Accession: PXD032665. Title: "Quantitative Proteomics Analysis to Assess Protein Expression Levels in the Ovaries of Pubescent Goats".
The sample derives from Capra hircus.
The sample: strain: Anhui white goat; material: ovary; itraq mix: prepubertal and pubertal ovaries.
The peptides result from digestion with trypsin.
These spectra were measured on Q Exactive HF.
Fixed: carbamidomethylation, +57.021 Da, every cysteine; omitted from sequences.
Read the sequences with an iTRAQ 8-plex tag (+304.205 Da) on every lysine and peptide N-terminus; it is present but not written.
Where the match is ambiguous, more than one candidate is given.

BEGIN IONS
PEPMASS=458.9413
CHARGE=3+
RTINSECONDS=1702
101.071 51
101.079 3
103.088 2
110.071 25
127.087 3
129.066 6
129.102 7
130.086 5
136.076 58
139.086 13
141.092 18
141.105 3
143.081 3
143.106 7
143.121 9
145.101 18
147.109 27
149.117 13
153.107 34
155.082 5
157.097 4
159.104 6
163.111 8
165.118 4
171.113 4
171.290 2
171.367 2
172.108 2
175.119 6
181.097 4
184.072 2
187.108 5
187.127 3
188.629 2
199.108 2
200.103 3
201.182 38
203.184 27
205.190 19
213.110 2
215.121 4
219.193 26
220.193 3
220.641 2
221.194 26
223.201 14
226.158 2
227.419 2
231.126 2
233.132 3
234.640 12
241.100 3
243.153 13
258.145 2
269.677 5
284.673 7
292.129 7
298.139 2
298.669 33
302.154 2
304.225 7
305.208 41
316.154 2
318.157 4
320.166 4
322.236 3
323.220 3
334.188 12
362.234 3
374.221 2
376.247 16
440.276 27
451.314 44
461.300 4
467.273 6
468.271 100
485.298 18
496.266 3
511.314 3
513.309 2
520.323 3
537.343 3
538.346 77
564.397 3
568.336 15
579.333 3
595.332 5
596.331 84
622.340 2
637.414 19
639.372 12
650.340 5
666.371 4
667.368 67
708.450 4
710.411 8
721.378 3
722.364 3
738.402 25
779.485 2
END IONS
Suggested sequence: YQAAVSK (confident)
Chemical formula: C48[13C]14H103N15[15N]2O17 | Monoisotopic mass: 1373.8128 Da | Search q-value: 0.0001 | Measured neutral mass: 1373.802 Da | Order not fixed by the main ion series: none
Assignments: 101.071 -> imm. Q; 136.076 -> imm. Y; 143.081 -> internal AA; 171.113 -> internal AV; 172.108 -> internal QA-CO; 187.108 -> internal VS; 200.103 -> internal QA; 226.158 -> y1++; 258.145 -> internal AVS; 269.677 -> y2++; 305.208 -> intact tag; 440.276 -> a1; 451.314 -> y1; 468.271 -> b1; 538.346 -> y2; 568.336 -> a2; 596.331 -> b2; 637.414 -> y3; 639.372 -> a3; 650.340 -> b3-NH3; 667.368 -> b3; 708.450 -> y4; 710.411 -> a4; 721.378 -> b4-NH3; 738.402 -> b4; 779.485 -> y5